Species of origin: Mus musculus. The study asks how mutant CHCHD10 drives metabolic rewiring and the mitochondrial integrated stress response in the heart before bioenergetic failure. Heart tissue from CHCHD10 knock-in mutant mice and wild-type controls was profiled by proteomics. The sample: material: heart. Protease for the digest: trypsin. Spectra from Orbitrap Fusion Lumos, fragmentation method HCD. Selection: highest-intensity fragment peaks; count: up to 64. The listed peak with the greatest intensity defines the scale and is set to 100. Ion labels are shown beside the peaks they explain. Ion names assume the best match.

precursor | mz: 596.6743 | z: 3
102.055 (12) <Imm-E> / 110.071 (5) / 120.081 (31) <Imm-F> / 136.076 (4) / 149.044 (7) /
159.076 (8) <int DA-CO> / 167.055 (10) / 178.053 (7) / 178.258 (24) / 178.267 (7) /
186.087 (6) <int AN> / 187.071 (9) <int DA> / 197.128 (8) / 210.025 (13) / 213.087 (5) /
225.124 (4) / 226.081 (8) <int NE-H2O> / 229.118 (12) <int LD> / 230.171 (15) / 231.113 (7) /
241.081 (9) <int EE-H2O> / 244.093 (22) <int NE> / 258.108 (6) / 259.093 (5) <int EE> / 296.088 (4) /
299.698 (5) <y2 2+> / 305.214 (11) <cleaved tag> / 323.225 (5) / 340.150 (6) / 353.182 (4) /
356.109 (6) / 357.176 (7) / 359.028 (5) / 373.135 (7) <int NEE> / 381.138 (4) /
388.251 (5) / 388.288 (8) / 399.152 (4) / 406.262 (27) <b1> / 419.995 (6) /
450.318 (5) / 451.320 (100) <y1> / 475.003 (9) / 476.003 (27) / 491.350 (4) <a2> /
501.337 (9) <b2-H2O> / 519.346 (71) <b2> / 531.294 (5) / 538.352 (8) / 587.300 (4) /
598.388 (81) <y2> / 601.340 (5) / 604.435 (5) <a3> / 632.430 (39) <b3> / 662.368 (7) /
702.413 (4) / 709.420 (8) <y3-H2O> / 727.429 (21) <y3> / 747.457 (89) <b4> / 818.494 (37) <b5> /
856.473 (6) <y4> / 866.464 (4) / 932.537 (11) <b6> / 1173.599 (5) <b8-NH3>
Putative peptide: (tmtpro)-TLLDANEEFK(tmtpro)
Estimated probability: 99%
Modified residues: a TMTpro tag on the N-terminus and a TMTpro tag on K10 | Error: +2.7 ppm | Bond coverage: 9 of 9 | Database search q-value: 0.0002 | Organism: Mus musculus | Precursor neutral mass: 1787.001 Da | Order not shown by the fragments: none